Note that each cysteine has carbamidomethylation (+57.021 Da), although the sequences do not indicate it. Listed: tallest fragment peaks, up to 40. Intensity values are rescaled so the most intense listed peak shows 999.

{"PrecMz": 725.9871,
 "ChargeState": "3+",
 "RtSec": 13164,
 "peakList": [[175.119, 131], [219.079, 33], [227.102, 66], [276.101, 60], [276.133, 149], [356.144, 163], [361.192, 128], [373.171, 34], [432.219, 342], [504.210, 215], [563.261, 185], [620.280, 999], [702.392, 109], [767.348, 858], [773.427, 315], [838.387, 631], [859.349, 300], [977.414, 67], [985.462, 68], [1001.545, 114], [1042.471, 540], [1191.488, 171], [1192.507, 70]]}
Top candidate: MSGIDPEEFQGFAFGMGAER
P(correct): 99%
Other candidates: -
Modifications: none; Chemical formula: C95H138N24O31S2; Monoisotopic mass: 2174.9401 Da; Precursor mass error: -0.3 ppm; Bond coverage: 12 of 19; From protein: Phenylalanine--tRNA ligase alpha subunit (pheS, Q88K23); Position in protein: 293-312; Taxon: Pseudomonas putida; Neutral mass: 2174.939 Da; Residues whose order the peaks leave open: M1-S2, I4-D5, P6-E8, F9-Q10, G17-E19
Peak labels: y1 at 175.119; y4 at 432.219; y5 at 563.261; y6 at 620.280; y7 at 767.348; y8 at 838.387; y9 at 985.462; y10 at 1042.471; b2 at 219.079; b3 at 276.101; b5 at 504.210; b8 at 859.349; b11 at 1191.488; internal PE at 227.102; internal FQ at 276.133; internal PEE at 356.144; internal SGID at 373.171

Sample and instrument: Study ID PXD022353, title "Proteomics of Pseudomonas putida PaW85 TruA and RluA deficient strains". The sample was prepared from Pseudomonas putida KT2440. The digestion used trypsin. Spectrometer: LTQ Orbitrap XL.